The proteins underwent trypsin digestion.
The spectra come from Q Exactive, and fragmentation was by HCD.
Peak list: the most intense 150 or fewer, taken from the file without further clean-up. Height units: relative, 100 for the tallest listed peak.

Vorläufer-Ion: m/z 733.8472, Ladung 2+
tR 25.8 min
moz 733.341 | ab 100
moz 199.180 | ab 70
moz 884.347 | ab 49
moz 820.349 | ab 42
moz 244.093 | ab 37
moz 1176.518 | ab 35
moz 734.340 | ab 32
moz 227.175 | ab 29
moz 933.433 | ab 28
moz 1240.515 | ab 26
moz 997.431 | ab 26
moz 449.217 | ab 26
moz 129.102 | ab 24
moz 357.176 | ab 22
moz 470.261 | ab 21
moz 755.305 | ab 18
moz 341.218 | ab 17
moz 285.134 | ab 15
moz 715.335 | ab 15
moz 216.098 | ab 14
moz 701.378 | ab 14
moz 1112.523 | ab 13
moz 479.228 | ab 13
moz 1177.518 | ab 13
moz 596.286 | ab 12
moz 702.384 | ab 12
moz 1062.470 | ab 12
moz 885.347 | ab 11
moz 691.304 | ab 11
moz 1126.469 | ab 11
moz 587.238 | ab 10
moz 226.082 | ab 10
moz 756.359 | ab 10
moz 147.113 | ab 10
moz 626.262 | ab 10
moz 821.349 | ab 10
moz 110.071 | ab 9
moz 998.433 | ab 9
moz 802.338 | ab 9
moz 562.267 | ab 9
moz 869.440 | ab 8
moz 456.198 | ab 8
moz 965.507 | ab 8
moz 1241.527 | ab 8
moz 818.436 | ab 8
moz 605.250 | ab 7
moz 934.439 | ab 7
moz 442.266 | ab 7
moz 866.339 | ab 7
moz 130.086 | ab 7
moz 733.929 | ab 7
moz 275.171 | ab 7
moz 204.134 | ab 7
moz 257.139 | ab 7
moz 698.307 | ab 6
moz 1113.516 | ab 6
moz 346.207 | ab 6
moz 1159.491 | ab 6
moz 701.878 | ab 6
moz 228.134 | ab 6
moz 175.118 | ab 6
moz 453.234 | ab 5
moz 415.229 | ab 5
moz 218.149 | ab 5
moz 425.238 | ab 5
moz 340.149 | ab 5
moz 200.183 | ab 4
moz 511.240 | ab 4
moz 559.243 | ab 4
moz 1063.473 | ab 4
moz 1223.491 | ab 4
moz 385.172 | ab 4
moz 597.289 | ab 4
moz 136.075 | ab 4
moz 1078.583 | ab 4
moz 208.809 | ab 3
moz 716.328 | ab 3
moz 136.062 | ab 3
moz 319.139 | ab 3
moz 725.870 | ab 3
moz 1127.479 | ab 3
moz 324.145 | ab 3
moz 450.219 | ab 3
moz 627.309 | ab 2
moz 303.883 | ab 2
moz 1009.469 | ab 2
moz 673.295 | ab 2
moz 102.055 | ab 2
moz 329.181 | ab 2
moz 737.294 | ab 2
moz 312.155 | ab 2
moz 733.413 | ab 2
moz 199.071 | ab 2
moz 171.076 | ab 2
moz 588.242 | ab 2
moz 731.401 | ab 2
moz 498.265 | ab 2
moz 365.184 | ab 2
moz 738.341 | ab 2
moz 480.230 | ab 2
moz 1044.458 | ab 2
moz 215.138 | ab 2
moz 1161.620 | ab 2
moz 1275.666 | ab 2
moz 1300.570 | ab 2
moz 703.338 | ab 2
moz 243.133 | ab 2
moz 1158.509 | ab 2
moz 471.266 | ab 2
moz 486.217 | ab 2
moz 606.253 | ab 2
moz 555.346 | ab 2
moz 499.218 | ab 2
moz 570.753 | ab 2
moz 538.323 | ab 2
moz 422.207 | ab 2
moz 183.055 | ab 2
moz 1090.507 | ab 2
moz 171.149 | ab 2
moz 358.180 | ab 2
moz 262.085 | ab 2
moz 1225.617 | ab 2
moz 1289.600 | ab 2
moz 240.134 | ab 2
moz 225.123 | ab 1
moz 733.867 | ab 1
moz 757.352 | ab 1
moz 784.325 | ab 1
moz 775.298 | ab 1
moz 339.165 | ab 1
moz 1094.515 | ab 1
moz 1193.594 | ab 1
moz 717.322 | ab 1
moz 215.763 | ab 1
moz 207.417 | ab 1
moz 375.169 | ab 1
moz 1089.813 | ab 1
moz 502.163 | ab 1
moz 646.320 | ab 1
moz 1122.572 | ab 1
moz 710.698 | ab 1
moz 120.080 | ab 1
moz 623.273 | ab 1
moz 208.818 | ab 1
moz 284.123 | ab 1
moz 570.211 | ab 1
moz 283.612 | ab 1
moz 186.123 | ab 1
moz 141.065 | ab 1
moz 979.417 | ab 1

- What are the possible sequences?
  LINEIEEM[Oxidation]GGM[Oxidation]AK
How sure: 0.99

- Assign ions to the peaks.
  a(2) (199.180); y(8) (884.347); y(8)-CH4SO (820.349); y(11)-CH4SO (1176.518); b(2) (227.175); y(9)-CH4SO (933.433); y(11) (1240.515); y(9) (997.431); y(1)-H2O (129.102); int. INE (357.176); b(4) (470.261); y(7) (755.305); b(3) (341.218); y(5) (479.228); y(11)-CH4SO 13C (1177.518); y(10)-CH4SO (1062.470); y(8) 13C (885.347); y(7)-CH4SO (691.304); y(10) (1126.469); y(1) (147.113); y(6) (626.262); y(8)-CH4SO 13C (821.349); y(9) 13C (998.433); y(6)-CH4SO (562.267); y(11) 13C (1241.527); y(9)-CH4SO 13C (934.439); a(4) (442.266); y(8)-H2O (866.339); y(1)-NH3 (130.086); b(4)-NH3 (453.234); y(5)-CH4SO (415.229); y(2) (218.149); a(2) 13C (200.183); y(10)-CH4SO 13C (1063.473); y(11)-NH3 (1223.491); y(10) 13C (1127.479); imm(E) (102.055); y(7)-H2O (737.294); y(3) (365.184); y(5) 13C (480.230); b(4) 13C (471.266); int. NEIE (486.217); y(9)^2+ (499.218); y(4) (422.207); int. INE 13C (358.180); int. M[Oxidation]GG (262.085); y(12)-CH4SO (1289.600); int. INE-H2O (339.165); y(9)-H2O (979.417)

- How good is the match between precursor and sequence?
  Using the theoretical m/z of 733.8469, one obtains an error of +0.4 ppm.

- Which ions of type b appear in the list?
  b2, b3 and b4.